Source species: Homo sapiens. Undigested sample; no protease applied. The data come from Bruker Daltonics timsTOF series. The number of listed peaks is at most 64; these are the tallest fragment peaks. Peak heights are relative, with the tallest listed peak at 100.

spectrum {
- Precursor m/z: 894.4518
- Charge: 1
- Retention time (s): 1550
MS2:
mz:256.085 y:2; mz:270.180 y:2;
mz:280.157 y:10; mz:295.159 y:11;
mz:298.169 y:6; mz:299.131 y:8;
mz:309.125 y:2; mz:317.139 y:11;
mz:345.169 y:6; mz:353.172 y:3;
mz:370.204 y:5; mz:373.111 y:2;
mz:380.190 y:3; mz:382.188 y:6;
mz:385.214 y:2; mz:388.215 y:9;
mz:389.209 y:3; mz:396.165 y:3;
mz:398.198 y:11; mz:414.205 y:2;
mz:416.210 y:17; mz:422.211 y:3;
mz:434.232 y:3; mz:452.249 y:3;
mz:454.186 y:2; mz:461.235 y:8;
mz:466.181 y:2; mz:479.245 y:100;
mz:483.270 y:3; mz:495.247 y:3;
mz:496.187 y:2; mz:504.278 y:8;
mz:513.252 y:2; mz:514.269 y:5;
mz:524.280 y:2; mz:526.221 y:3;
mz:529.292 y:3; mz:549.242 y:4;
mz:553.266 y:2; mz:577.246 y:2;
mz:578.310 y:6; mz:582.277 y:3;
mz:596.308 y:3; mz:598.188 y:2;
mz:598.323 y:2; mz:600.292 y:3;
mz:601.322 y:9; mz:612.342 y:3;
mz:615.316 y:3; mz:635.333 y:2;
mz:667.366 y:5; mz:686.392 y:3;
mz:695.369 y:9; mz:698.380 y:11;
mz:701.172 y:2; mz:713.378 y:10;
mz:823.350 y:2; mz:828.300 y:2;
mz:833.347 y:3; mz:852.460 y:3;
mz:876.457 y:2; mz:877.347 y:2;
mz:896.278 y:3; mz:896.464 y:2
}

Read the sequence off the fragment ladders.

The precursor m/z of 894.4518 at charge 1+ translates to a neutral mass of 893.445 Da.

y ions, from the C-terminus, starting at water plus a proton (19.018):
y2 295.159: +276.141 = possibly L/I + Y
y3 382.188: +87.029 = S
y4 479.245: +97.057 = P
y5 578.310: +99.065 = V
y6 635.333: +57.023 = G
From the last y ion to the whole peptide (MH+): 259.12 = possibly C + R, or K + M, or M + Q

b ions read from the N-terminal end; the starting point is a proton (1.007):
b ion 317.139: +316.132 = an open gap
b ion 416.210: +99.071 = V
b ion 513.252: +97.042 = P
b ion 600.292: +87.040 = S
b ion 713.378: +113.086 = L/I
Going from the last b ion to the whole peptide (MH+ minus water): 163.06 = Y

Putting the steps together: (259.12 Da)GVPSLY. This is not a full sequence. Read L as L or I.

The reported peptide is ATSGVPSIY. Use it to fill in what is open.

- ATS: calculated 259.117, observed 259.12
Peptide mass: 893.449 Da (calculated).

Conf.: confident, 99%
Explained peaks: y4+ (479.245); b5+ (416.210); b5-H2O+ (398.198); b4+ (317.139); y2+ (295.159); internal PSI-H2O (280.157); b8+ (713.378); a5+ (388.215); b8-H2O+ (695.369); b4-H2O+ (299.131); y4-H2O+ (461.235); internal PSI (298.169); internal TSGV (345.169); y5+ (578.310); y3+ (382.188); b6-H2O+ (495.247); b7-H2O+ (582.277); b7+ (600.292); b6+ (513.252); p-H2O+ (876.457); y6+ (635.333)